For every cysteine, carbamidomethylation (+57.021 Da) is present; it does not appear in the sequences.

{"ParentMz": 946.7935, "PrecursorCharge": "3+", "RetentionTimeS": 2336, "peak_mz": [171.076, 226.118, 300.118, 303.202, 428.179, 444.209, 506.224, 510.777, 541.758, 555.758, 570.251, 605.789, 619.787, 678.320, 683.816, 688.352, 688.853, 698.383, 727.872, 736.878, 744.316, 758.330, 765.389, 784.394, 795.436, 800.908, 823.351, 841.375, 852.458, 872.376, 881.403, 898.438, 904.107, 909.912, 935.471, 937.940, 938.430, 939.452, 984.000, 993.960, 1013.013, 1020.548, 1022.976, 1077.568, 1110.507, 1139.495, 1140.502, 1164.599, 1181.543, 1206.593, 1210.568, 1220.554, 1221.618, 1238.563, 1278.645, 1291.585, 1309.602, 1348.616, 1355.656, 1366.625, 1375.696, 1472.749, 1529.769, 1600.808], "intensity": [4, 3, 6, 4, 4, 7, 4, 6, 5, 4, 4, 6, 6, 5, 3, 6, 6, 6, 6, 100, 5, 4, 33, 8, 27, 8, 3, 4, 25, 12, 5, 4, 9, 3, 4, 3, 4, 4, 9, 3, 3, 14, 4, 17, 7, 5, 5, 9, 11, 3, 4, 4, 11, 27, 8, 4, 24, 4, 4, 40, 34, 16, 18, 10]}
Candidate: GAP(ox)GEKGEGGP(ox)P(ox)GVAGPPGGSGPAGPP(ox)GPQGVK - about even, 55% / anything else - about even, 45%
Measured neutral mass: 2837.359 Da
What each peak is: int P(ox)G 171.076, int PQ 226.118, int P(ox)GE 300.118, y3 303.202, b5 428.179, int EKGE 444.209, y11^2+ 510.777, b13^2+ 570.251, b14^2+ 619.787, b16^2+ 683.816, y16^2+ 688.352, y16^2+ isotope 688.853, y7 698.383, y17-H2O^2+ 727.872, y17^2+ 736.878, y18^2+ 765.389, y8 795.436, y19^2+ 800.908, y9 852.458, b21^2+ 881.403, y31^3+ 904.107, b22^2+ 909.912, y22^2+ 935.471, b24^2+ 993.960, y11 1020.548, y12 1077.568, b13 1139.495, b13 isotope 1140.502, y13 1164.599, a14 1210.568, b14-H2O 1220.554, y14 1221.618, b14 1238.563, y15 1278.645, b15-H2O 1291.585, b15 1309.602, b16-H2O 1348.616, y31^2+ 1355.656, b16 1366.625, y16 1375.696, y17 1472.749, y18 1529.769, y19 1600.808

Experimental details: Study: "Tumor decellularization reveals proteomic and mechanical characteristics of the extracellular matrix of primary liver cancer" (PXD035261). Organism: Homo sapiens. Digest: trypsin. The mass spectrometer used was Orbitrap Fusion Lumos, with HCD as the fragmentation method.